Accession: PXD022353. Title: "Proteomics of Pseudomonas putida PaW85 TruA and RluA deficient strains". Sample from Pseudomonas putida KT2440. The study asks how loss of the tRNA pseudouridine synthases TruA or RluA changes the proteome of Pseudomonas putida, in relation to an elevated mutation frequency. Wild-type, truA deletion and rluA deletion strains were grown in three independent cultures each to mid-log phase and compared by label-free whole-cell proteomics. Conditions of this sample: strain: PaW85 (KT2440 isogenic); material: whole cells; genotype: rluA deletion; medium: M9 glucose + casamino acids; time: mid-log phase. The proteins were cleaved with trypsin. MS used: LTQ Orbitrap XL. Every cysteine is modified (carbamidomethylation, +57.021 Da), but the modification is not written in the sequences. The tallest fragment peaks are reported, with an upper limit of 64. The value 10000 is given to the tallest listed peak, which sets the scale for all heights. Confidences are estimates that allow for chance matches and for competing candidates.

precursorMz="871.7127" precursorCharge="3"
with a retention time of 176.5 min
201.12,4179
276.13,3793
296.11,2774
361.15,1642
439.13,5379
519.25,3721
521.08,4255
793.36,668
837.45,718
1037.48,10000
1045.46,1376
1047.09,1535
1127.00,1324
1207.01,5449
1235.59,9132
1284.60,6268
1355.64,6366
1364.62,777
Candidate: TVCYDMMYGKEPTPFCQWATK
P(correct): 90%
Next best: -
PTMs: only the fixed ones | Calculated mass: 2612.1208 Da | Precursor mass error: -1.7 ppm | Share of listed intensity explained: 63% | Protein match: Shikimate dehydrogenase (NADP(+)) (aroE, Q88RQ5) | Position in protein: 209-229 | Order taken from the database: T1-V2, D5-K10, P12-T13, P14-F15, C16-K21
Fragment matches:
201.12,4179 (b2)
276.13,3793 (unassigned)
296.11,2774 (unassigned)
361.15,1642 (b3)
439.13,5379 (int CYD)
519.25,3721 (y8++)
521.08,4255 (unassigned)
793.36,668 (y6)
837.45,718 (unassigned)
1037.48,10000 (y8)
1045.46,1376 (y17++)
1047.09,1535 (unassigned)
1127.00,1324 (y18++)
1207.01,5449 (y19++)
1235.59,9132 (y10)
1284.60,6268 (unassigned)
1355.64,6366 (unassigned)
1364.62,777 (y11)